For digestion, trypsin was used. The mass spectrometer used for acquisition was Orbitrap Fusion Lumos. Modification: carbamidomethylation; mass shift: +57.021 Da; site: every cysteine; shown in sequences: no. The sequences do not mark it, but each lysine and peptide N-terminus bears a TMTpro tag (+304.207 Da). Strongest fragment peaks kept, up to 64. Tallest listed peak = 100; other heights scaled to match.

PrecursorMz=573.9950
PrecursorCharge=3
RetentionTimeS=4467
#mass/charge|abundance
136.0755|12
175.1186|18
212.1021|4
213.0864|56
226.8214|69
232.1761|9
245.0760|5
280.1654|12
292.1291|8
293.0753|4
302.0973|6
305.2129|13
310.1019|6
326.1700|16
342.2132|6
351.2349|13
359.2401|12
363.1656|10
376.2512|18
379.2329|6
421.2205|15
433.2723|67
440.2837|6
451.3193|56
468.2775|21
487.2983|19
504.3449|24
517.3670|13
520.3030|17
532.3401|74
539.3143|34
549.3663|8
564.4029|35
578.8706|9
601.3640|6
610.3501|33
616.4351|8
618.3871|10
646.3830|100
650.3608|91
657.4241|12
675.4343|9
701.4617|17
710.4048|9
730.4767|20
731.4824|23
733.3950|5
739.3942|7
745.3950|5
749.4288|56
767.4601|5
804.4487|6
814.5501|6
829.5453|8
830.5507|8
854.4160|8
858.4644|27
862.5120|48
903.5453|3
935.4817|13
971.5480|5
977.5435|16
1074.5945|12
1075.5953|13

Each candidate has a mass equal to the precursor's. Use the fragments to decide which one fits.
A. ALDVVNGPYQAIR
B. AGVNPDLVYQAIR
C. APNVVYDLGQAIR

AGVNPDLVYQAIR, choice B. How many b and y ions match? 6 for A, 14 for B and 5 for C.

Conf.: 99%
Explained peaks: [(136.0755, "imm. Y"), (175.1186, "y1"), (212.1021, "int NP"), (213.0864, "int PD"), (292.1291, "int YQ"), (305.2129, "intact tag"), (326.1700, "int PDL"), (342.2132, "y3-NH3"), (359.2401, "y3"), (363.1656, "int YQA"), (376.2512, "b1"), (433.2723, "b2"), (487.2983, "y4"), (504.3449, "a3"), (532.3401, "b3"), (618.3871, "a4"), (646.3830, "b4"), (650.3608, "y5"), (749.4288, "y6"), (858.4644, "b6"), (862.5120, "y7"), (971.5480, "b7"), (977.5435, "y8"), (1074.5945, "y9"), (1075.5953, "y9 isotope")]
Probable co-eluting peptide: YAAEDADVTLQLHLK (4+, m/z 574.58): y1 451.3193, b2 539.3143, y2 564.4029, b3 610.3501, y3 701.4617, b4 739.3942, y4 814.5501, b5 854.4160